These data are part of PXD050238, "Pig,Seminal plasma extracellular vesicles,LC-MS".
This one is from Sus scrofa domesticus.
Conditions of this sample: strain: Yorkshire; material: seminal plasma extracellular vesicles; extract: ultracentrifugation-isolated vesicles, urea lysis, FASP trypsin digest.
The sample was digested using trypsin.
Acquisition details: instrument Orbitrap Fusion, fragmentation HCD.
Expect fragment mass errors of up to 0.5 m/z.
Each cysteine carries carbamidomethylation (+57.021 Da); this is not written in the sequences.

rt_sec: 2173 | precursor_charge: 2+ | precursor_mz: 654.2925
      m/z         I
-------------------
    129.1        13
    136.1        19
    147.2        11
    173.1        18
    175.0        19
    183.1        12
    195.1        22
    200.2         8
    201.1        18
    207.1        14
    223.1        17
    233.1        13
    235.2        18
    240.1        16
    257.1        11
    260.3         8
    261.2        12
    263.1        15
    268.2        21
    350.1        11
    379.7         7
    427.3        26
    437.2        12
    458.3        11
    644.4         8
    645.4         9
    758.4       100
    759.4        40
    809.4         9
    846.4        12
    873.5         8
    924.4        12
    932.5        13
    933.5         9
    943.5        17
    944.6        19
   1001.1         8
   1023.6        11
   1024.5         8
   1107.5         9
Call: LSSFDPCYYR
Est. probability: 90%
PTMs: only the fixed ones
Molecular formula: C59H82N14O18S
Theoretical neutral mass: 1306.5652 Da
Cleavages seen: 4 of 9
From protein: Hexosyltransferase (B3GNT3, A0A8D0USZ1)
Taxon: Sus scrofa
Residues whose order the peaks leave open: L1-S2, S3-F4, P6-Y9
Matched peaks: 136.1: Y immonium; 173.1: a2; 175.0: y1; 183.1: b2-H2O; 201.1: b2; 260.3: a3; 379.7: y5++; 437.2: y6++; 644.4: y4-NH3; 645.4: precursor-H2O++; 758.4: y5; 759.4: y5 isotope; 873.5: y6; 1107.5: y8